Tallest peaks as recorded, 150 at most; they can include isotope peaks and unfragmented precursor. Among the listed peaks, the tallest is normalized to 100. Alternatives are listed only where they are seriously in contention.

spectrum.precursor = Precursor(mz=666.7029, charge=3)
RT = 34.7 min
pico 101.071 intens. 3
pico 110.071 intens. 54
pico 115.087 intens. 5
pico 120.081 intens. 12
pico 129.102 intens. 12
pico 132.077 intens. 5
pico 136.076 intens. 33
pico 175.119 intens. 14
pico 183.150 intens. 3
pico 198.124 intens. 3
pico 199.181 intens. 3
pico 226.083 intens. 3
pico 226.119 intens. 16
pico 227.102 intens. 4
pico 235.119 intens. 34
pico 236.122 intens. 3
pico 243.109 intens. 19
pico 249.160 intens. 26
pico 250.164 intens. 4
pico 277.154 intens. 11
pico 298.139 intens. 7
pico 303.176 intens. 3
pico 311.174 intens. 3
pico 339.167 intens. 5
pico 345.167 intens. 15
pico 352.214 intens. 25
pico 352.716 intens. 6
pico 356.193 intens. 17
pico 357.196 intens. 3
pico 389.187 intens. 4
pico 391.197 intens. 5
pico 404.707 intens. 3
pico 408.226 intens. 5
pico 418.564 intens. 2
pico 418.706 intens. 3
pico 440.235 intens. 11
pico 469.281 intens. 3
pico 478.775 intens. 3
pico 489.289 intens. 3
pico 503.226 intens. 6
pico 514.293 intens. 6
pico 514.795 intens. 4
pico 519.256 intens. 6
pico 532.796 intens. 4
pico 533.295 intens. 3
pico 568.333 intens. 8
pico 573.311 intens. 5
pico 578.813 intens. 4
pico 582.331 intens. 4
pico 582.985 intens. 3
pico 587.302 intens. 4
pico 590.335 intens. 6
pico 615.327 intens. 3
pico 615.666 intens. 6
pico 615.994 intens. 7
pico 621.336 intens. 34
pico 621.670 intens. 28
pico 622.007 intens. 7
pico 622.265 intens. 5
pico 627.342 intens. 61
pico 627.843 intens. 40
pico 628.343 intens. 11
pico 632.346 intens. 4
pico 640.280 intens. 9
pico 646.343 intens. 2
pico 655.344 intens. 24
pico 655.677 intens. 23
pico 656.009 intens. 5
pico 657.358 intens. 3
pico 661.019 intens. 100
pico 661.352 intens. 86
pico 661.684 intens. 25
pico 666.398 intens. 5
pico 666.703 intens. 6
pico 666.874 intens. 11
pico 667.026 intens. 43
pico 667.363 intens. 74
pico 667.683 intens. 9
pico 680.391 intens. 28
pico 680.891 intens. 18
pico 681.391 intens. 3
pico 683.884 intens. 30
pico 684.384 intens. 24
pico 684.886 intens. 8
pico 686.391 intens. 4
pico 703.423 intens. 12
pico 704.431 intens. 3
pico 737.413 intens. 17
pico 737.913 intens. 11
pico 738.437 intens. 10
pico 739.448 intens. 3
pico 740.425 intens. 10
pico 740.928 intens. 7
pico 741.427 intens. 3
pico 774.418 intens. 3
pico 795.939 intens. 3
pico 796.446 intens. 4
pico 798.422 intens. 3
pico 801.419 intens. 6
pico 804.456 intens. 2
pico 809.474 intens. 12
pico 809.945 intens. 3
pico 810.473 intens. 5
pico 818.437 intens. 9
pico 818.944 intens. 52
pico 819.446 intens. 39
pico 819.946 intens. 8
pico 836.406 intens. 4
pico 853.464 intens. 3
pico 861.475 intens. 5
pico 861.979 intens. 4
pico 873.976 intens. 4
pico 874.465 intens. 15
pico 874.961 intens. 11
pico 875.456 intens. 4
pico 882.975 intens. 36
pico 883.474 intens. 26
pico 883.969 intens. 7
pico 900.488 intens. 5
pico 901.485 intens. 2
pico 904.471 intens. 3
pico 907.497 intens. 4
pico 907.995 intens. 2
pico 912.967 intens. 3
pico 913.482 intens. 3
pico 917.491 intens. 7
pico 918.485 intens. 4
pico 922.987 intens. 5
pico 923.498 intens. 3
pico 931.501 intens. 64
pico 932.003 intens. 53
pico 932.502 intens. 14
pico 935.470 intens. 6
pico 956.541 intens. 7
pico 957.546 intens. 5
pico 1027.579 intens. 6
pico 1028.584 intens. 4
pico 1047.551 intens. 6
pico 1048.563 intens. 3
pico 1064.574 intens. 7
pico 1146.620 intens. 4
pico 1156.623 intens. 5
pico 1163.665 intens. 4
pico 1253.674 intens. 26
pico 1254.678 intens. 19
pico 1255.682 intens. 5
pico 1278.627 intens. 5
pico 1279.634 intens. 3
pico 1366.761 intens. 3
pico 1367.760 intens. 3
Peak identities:
* 101.071 = imm Q
* 110.071 = imm H
* 120.081 = imm F
* 136.076 = imm Y
* 175.119 = y(1)
* 227.102 = internal PE
* 243.109 = internal NQ
* 249.160 = a(2)
* 250.164 = a(2) isotope
* 277.154 = b(2)
* 298.139 = internal PEA
* 303.176 = y(3)
* 356.193 = internal LNQ
* 357.196 = internal LNQ isotope
* 391.197 = b(3)
* 440.235 = y(4)
* 469.281 = internal LNQI
* 478.775 = y(9)++
* 514.293 = y(10)++
* 514.795 = y(10)++ isotope
* 519.256 = b(4)
* 568.333 = y(5)
* 578.813 = y(11)++
* 627.342 = y(12)++
* 627.843 = y(12)++ isotope
* 628.343 = y(12)++ 2nd isotope
* 632.346 = b(5)
* 666.703 = p+++
* 683.884 = y(13)++
* 684.384 = y(13)++ isotope
* 684.886 = y(13)++ 2nd isotope
* 738.437 = y(7)
* 740.425 = y(14)++
* 740.928 = y(14)++ isotope
* 741.427 = y(14)++ 2nd isotope
* 795.939 = y(15)-NH3++
* 796.446 = y(15)-NH3++ isotope
* 804.456 = y(15)++
* 809.474 = y(8)
* 810.473 = y(8) isotope
* 861.475 = y(16)++
* 861.979 = y(16)++ isotope
* 956.541 = y(9)
* 957.546 = y(9) isotope
* 1027.579 = y(10)
* 1028.584 = y(10) isotope
* 1156.623 = y(11)
* 1253.674 = y(12)
* 1254.678 = y(12) isotope
* 1255.682 = y(12) 2nd isotope
* 1366.761 = y(13)
* 1367.760 = y(13) isotope
Candidates: {"YLNQILPEAFAAVKHGAR": 0.99}
PTMs: none
Chemical formula: C92H144N26O24
Calculated mass: 1997.0847 Da
Error: +1.1 ppm
Matched intensity: 32%
Bond coverage: 14 of 17
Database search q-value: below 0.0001
Protein match: Protein translocase subunit SecA (secA, B2UPV6)
Position in protein: 128-145
Species: Akkermansia muciniphila

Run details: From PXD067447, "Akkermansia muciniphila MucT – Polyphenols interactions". The sample under study is from Akkermansia muciniphila ATCC BAA-835. The sample: strain: MucT (ATCC BAA-835); material: cells; medium: basal medium; treatment: vehicle control; time: 21 h. The protease used was trypsin. Note that the data were acquired on Orbitrap Exploris 480 with HCD fragmentation.